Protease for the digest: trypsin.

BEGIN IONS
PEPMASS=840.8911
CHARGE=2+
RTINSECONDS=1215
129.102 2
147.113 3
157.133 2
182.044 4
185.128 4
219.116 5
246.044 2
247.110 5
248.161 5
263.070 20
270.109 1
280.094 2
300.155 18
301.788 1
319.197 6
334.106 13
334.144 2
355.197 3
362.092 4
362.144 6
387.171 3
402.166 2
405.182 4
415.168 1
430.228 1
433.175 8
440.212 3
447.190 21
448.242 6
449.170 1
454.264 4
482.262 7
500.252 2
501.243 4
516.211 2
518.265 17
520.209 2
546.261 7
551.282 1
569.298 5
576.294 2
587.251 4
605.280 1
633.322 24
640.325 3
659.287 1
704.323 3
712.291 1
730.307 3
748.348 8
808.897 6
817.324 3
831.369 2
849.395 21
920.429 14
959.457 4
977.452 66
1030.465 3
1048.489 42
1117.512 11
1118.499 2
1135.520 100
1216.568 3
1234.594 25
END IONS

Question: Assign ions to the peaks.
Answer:
| m/z | ion |
|---|---|
| 147.113 | y1 +K |
| 248.161 | y2 +T |
| 319.197 | y3 +A |
| 448.242 | y4 +E |
| 576.294 | y5 +Q |
| 633.322 | y6 +G |
| 748.348 | y7 +D |
| 849.395 | y8 +T |
| 920.429 | y9 +A |
| 977.452 | y10 +G |
| 1048.489 | y11 +A |
| 1135.520 | y12 +S |
| 1234.594 | y13 +V |
| 185.128 | b2 +LA |
| 300.155 | b3 +D |
| 447.190 | b4 +M[+15.9949] |
| 546.261 | b5 +V |
| 704.323 | b7 +SA |
| 129.102 | y1-H2O |
| 430.228 | y4-H2O |
| 1117.512 | y12-H2O |
| 1118.499 | y12-NH3 |
| 1216.568 | y13-H2O |
| 482.262 | b5-CH4SO |
| 640.325 | b7-CH4SO |
| 157.133 | a2 |
| 518.265 | a5 |
| 219.116 | int M[+15.9949]V-CO |
| 247.110 | int M[+15.9949]V |
| 263.070 | int DM[+15.9949] |
| 334.106 | int ADM[+15.9949] |
| 334.144 | int M[+15.9949]VS |
| 405.182 | int M[+15.9949]VSA |
| 433.175 | int ADM[+15.9949]V |
| 449.170 | int DM[+15.9949]VS |

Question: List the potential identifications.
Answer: LADM[+15.9949]VSAGATDGQEATK
Chance of being right: 0.99

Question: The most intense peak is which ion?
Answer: m/z 1135.520 is assigned as y12, that is, the last 12 residues (SAGATDGQEATK), charge 1+.

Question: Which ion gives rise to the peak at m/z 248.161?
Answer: The peak at m/z 248.161 is assigned to y2, which represents the last 2 residues (TK), charge 1+.

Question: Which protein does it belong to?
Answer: HECT-type E3 ubiquitin transferase (SMACR_06263, A0A8S8ZDN5), residues 1304 to 1320.

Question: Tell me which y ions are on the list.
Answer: y1, y2, y3, y4, y5, y6, y7, y8, y9, y10, y11, y12 and y13.